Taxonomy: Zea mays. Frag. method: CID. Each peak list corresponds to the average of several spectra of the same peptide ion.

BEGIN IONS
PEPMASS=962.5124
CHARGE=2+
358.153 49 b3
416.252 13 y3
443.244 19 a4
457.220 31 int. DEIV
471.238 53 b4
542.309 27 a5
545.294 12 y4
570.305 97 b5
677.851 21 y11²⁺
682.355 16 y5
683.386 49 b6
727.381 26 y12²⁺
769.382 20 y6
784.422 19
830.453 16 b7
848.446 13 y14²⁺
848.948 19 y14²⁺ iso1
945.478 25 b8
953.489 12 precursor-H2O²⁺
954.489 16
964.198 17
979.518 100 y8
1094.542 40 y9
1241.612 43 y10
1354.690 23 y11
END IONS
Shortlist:
#1 LDEIVIFDPLSHEQLR (0.99)
Modifications: none; Chemical formula: C87H138N22O27; Monoisotopic mass: 1923.0102 Da; Bonds covered: 11 of 15